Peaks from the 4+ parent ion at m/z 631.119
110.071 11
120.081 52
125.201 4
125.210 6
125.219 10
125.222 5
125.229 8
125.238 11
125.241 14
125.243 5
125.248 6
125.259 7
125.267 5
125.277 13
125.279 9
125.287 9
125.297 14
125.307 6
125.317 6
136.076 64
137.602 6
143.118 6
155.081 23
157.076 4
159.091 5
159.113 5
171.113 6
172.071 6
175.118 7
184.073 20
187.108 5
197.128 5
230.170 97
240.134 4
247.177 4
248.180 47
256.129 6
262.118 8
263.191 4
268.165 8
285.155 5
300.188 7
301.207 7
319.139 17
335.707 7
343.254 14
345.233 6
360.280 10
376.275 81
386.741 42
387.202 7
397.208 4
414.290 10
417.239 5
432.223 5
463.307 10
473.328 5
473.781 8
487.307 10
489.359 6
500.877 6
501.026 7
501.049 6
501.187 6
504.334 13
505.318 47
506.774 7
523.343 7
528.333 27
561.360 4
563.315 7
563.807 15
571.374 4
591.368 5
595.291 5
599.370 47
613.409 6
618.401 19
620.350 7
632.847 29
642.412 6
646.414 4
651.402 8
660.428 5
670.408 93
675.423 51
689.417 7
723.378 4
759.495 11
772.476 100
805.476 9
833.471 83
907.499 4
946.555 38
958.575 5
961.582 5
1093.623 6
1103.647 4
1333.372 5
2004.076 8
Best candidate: (+229.16)-ALNAAYIFNGLSVSVPGLEK(+229.16), very high
Formula: C111[13C]8H191N25[15N]2O32
Calculated mass: 2520.4358 Da
Explained intensity: 65%
Neutral mass: 2520.447 Da
Stretches of unproven order: N9-V13, S14-V15
Fragment ions:
ion	m/z
y1	376.275
y2	505.318
y3	618.401
y4	675.423
y5	772.476
y5^2	386.741
y7	958.575
b1	301.207
b2	414.290
b3	528.333
b4	599.370
b5	670.408
b6	833.471
b7	946.555
b8	1093.623
y2-18	487.307
a4	571.374
a5	642.412
a6	805.476
int. GL-28	143.118
int. PG	155.081
int. SV-28	159.113
int. GL	171.113
int. NG	172.071
int. SV	187.108
int. VP	197.128
int. FN	262.118
int. PGL	268.165
int. NGL	285.155
int. FNG	319.139
int. PGLE	397.208
int. IFNG	432.223
imm. F	120.081
imm. Y	136.076
cleaved tag	230.170

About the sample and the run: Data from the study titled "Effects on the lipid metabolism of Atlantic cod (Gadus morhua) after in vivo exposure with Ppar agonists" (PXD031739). The sample was taken from Gadus morhua. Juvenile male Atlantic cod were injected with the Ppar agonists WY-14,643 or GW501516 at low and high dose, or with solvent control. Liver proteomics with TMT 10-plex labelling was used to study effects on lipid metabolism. Conditions of this sample: material: liver. Cleavage enzyme: trypsin. Peptides were fragmented with HCD and the spectra were recorded on Q Exactive.